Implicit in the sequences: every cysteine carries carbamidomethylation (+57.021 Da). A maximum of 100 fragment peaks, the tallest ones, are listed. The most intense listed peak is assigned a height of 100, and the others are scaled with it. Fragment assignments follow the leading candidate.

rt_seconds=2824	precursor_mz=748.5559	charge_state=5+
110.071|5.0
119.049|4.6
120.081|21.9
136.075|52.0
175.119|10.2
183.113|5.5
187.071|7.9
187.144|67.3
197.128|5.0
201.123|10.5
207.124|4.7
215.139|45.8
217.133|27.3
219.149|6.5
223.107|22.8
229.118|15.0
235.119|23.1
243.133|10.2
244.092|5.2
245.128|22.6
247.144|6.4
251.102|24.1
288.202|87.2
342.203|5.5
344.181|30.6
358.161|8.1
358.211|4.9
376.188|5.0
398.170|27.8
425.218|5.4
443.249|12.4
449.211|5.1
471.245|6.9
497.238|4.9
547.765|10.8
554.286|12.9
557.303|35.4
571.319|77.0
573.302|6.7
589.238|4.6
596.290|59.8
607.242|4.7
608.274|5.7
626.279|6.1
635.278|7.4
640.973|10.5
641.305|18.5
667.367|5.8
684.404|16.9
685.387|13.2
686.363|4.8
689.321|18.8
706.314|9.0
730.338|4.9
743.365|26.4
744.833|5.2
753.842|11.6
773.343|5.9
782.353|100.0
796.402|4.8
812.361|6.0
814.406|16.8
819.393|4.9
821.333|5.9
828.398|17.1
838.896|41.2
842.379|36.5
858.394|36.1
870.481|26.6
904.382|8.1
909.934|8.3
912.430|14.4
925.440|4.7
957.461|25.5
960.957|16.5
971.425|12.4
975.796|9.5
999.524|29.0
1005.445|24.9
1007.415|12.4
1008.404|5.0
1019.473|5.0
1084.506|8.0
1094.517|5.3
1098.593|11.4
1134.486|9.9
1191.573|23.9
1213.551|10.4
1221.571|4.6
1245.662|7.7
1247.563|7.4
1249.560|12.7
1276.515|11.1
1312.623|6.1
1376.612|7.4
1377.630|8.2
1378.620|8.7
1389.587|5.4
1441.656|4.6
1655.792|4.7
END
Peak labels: 175.12 y1 +R | 288.20 y2 +L | 557.30 y5 +PGD | 743.37 y7 +GE | 858.39 y8 +D | 957.46 y9 +V | 1094.52 y10 +H | 547.77 y10^2 | 1191.57 y11 +P | 596.29 y11^2 | 1377.63 y13 +GE | 689.32 y13^2 | 753.84 y14^2 +E | 782.35 y15^2 +G | 838.90 y16^2 +I | 912.43 y17^2 +F | 960.96 y18^2 +P | 640.97 y18^3 | 215.14 b2 +TL | 344.18 b3 +E | 443.25 b4 +V | 1655.79 b15 | 828.40 b15^2 | 909.93 b16^2 +Y | 744.83 y14-H2O^2 | 773.34 y15-H2O^2 | 197.13 b2-H2O | 554.29 b5-H2O | 667.37 b6-H2O | 796.40 b7-H2O | 819.39 b15-H2O^2 | 187.14 a2 | 187.07 int GE | 201.12 int EV-CO | 207.12 int PH-CO | 217.13 int PF-CO | 229.12 int EV | 235.12 int PH | 243.13 int LE | 244.09 int GEG | 245.13 int PF | 342.20 int LEV | 358.16 int EVE | 358.21 int PFI | 449.21 int PHVD | 471.25 int LEVE | 635.28 int PHVDGE | 110.07 imm(H) | 120.08 imm(F) | 136.08 imm(Y) | 641.31 y18^3+i
Top candidate: TLEVEIEPGVRDGMEYPFIGEGEPHVDGEPGDLR
Confidence: high, 99%
Chemical formula: C163H248N42O57S
Protein match: DnaJ homolog subfamily B member 11 (DNAJB11, Q9UBS4)
Protein positions: 207-240
Taxon: Homo sapiens

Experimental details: Sample source (organism): Homo sapiens. Protein cleavage by trypsin. The experiment used HCD for fragmentation.